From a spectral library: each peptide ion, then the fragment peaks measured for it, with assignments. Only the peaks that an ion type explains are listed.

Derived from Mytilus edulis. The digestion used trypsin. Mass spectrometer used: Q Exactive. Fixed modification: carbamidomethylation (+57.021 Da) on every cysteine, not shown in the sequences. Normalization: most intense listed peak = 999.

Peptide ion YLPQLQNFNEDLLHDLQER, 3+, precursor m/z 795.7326
[175.119, 218] (y1)
[198.123, 112] (int. PQ-CO)
[226.118, 865] (int. PQ)
[227.174, 41] (int. LL)
[242.149, 77] (int. QL)
[249.159, 474] (a2)
[262.118, 82] (int. NF)
[277.156, 60] (b2)
[339.201, 213] (int. LPQ)
[366.175, 54] (int. LHD)
[399.199, 300] (y6²⁺)
[432.219, 68] (y3)
[467.259, 64] (int. PQLQ)
[545.302, 597] (y4)
[660.330, 579] (y5)
[764.863, 97] (y12²⁺)
[780.368, 65] (y6-NH3)
[797.390, 999] (y6)
[821.885, 100] (y13²⁺)
[876.910, 64] (y14-H2O²⁺)
[877.417, 111] (y14-NH3²⁺)
[910.472, 482] (y7)
[942.458, 180] (y15²⁺)
[997.973, 71] (y16-NH3²⁺)
[1023.558, 271] (y8)
[1138.590, 224] (y9)
[1267.633, 109] (y10)
[1381.665, 242] (y11)
[1625.754, 86] (y13-NH3)
[1642.784, 282] (y13)
Estimated probability: 0.99